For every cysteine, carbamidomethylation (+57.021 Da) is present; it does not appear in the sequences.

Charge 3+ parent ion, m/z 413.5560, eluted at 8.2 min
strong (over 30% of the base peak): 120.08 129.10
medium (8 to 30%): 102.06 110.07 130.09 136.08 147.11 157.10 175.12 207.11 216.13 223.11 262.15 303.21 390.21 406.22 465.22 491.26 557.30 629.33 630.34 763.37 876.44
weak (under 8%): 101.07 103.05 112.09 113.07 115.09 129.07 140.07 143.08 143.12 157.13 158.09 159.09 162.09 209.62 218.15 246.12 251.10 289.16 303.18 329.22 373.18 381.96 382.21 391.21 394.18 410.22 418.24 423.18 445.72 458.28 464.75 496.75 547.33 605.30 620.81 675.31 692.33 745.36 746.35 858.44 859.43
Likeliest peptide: FSKIASNTQSR, probability 0.99
Molecular formula: C52H87N17O18
Monoisotopic mass: 1237.6415 Da
Precursor mass error: +3.8 ppm
Share of listed intensity explained: 44%
Taxon: Homo sapiens
Observed mass: 1237.646 Da
Order taken from the database: F1-K3
Peak assignments: imm(F) 120.08, y_1 175.12, y_2 262.15, y_3 390.21, int SK 216.13, y_4 491.26, y_7 763.37, y_8 876.44, a_2 207.11, y_3-NH3 373.18, y_6 692.33, y_6-NH3 675.31, y_5 605.30, y_7-NH3 746.35, y_8-NH3 859.43, int SKI 329.22, y_1-NH3 158.09, imm(Q) 101.07, y_7-H2O 745.36, y_8-H2O 858.44, b_4-H2O 458.28, imm(R-NH3) 112.09, b_5 547.33

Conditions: The specimen is from Homo sapiens. Sample details: material: macrophage secretome; strain: primary macrophages; method: LC-MS/MS, Q Exactive. The protein sample was treated with trypsin for digestion. Fragmented using HCD.